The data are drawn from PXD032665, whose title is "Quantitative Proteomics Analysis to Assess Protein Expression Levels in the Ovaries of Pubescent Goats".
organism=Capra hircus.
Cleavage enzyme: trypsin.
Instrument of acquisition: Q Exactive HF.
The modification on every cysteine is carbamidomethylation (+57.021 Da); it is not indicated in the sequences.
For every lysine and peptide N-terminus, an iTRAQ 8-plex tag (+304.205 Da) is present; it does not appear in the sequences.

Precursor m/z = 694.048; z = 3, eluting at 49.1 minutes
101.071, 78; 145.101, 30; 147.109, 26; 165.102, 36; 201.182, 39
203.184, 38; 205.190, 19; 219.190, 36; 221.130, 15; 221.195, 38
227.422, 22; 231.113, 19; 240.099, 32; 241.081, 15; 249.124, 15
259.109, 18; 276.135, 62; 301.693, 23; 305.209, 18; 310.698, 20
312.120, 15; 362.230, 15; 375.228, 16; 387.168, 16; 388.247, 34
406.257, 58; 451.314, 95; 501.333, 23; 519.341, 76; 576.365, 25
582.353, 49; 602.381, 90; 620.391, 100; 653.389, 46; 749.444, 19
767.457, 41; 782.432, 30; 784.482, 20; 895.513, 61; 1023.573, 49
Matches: {"TITFQQFQEAMK": "confident, 99%"}
Modifications: only the fixed ones | Chemical formula: C80[13C]14H150N22[15N]2O26S | Monoisotopic mass: 2079.1284 Da | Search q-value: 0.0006
Annotation:
101.071, 78 (imm(Q)); 145.101, 30 (none); 147.109, 26 (none); 165.102, 36 (none); 201.182, 39 (none)
203.184, 38 (none); 205.190, 19 (none); 219.190, 36 (none); 221.130, 15 (none); 221.195, 38 (none)
227.422, 22 (none); 231.113, 19 (none); 240.099, 32 (none); 241.081, 15 (none); 249.124, 15 (none)
259.109, 18 (none); 276.135, 62 (none); 301.693, 23 (none); 305.209, 18 (intact tag); 310.698, 20 (none)
312.120, 15 (none); 362.230, 15 (none); 375.228, 16 (none); 387.168, 16 (none); 388.247, 34 (none)
406.257, 58 (b1); 451.314, 95 (y1); 501.333, 23 (b2-H2O); 519.341, 76 (b2); 576.365, 25 (none)
582.353, 49 (y2); 602.381, 90 (b3-H2O); 620.391, 100 (b3); 653.389, 46 (y3); 749.444, 19 (b4-H2O)
767.457, 41 (b4); 782.432, 30 (y4); 784.482, 20 (none); 895.513, 61 (b5); 1023.573, 49 (b6)